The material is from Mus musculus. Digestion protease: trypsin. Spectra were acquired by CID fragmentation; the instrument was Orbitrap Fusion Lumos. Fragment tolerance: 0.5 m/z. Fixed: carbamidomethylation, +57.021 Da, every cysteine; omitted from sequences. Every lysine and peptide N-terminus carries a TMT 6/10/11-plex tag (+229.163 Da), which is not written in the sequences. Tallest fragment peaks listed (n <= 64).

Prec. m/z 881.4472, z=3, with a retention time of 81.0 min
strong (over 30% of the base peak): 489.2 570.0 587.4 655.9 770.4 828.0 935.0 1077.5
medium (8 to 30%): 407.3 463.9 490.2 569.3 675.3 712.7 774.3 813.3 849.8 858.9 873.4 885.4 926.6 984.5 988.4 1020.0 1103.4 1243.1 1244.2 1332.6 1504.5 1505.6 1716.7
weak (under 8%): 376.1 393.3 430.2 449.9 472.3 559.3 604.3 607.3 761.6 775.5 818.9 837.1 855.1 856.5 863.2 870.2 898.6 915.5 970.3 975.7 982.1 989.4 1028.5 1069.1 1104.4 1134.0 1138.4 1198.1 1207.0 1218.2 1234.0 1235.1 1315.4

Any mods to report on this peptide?
Modifications to report: none.

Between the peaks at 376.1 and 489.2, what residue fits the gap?
A gap of 113.1 fits leucine or isoleucine (L/I), residue mass 113.1.

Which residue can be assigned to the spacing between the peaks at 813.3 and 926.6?
The gap equals 113.3 and corresponds to leucine or isoleucine (L/I), which has a residue mass of 113.1.

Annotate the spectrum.
570.0: b6 2+, 655.9: b8 2+, 1077.5: b16 2+, 828.0: b11 2+, 489.2: y4, 770.4: b10 2+, 935.0: b13 2+, 587.4: b1, 407.3: b3 2+, 926.6: b4, 984.5: b14 2+, 1332.6: y12, 1504.5: y14, 675.3: y6, 463.9: b4 2+, 873.4: y8, 774.3: y7, 1103.4: y10, 988.4: y9, 858.9: y16 2+, 885.4: b12 2+, 849.8: y16-H2O 2+, 712.7: b9 2+, 813.3: b3, 490.2: y4 isotope, 1716.7: y16, 1505.6: y14 isotope, 1028.5: y19 2+, 989.4: y9 isotope, 604.3: y5, 1104.4: y10 isotope, 1134.0: b17 2+, 559.3: a1, 818.9: b11-H2O 2+, 898.6: a4, 856.5: y8-NH3, 376.1: y3, 472.3: y4-NH3, 775.5: y7 isotope, 915.5: y17 2+

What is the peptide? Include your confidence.
KPELPDGDNDDDVVADISNR - 0.99

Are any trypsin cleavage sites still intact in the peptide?
None.

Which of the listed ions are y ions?
y3, y4, y5, y6, y7, y8, y9, y10, y12, y14, y16, y17 and y19.

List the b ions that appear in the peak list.
b1, b3, b4, b6, b8, b9, b10, b11, b12, b13, b14, b16 and b17.

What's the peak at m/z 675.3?
Ion: y6. m/z: 675.3. Corresponds to the last 6 residues (ADISNR), charge 1+.